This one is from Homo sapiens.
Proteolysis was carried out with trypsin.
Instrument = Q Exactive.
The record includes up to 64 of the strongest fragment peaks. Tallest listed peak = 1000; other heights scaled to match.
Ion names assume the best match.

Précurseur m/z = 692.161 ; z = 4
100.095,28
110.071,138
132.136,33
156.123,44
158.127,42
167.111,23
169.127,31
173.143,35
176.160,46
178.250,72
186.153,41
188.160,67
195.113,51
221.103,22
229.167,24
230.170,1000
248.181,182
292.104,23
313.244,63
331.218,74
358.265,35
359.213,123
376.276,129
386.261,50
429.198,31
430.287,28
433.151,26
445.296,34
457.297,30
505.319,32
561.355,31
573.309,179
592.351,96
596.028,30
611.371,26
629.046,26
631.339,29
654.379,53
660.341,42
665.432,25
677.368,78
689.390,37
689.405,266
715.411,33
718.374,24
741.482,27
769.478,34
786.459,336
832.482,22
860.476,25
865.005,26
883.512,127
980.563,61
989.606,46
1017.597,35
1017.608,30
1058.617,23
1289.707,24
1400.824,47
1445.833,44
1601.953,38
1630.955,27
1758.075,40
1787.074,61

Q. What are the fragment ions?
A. 376.28 [y1] | 505.32 [y2] | 592.35 [y3] | 689.41 [y4] | 786.46 [y5] | 883.51 [y6] | 980.56 [y7] | 359.21 [b1] | 573.31 [b3] | 660.34 [b4] | 1017.60 [b5] | 596.03 [b10³⁺] | 358.27 [y1-H2O] | 331.22 [a1] | 430.29 [a2] | 989.61 [a5] | 769.48 [int. PVSQK(+229.16)] | 230.17 [cleaved tag]

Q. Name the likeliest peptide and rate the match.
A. (+229.16)-EVDSK(+229.16)PVSQK(+229.16)PPPPSEK(+229.16)
P(correct): 0.99
Next best: nothing close

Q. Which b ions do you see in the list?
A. b1, b3, b4, b5 and b10.

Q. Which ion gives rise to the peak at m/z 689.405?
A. What appears at m/z 689.405 is y4, namely the last 4 residues (PSEK), charge 1+.